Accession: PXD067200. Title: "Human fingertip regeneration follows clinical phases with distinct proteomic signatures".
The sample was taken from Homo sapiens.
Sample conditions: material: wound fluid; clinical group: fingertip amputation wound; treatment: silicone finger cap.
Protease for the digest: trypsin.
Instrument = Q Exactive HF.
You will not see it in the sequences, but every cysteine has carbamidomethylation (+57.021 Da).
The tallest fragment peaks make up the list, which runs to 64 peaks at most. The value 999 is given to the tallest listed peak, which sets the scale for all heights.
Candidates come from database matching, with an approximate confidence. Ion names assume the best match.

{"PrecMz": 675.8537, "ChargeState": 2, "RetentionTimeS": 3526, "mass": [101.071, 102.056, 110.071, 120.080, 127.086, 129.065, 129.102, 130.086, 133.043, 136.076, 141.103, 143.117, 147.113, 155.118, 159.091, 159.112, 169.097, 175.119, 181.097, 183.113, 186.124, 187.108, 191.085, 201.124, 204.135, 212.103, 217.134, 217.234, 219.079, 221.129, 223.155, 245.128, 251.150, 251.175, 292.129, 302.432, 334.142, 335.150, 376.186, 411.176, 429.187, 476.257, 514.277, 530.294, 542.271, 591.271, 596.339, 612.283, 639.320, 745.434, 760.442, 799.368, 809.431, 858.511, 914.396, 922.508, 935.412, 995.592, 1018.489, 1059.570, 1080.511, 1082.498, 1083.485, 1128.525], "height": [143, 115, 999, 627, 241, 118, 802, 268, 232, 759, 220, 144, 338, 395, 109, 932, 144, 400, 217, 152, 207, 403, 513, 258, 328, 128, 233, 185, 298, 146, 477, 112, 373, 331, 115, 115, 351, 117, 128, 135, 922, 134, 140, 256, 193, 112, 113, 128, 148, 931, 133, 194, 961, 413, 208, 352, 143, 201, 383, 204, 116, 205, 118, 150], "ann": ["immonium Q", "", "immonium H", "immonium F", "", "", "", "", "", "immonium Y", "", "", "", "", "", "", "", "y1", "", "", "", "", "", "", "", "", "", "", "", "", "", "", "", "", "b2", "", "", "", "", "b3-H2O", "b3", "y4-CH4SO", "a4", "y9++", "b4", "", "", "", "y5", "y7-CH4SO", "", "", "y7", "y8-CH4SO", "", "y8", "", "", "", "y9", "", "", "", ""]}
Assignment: YQHIGLVAM(+15.99)FR
Conf.: 0.99
PTMs: oxidation on M9
Elemental formula: C62H95N17O15S
Theoretical neutral mass: 1349.6914 Da
Intensity explained: 41%
Cleavages seen: 5 of 10
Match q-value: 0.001
Protein match: Integrin alpha-M (ITGAM, P11215)
Organism: Homo sapiens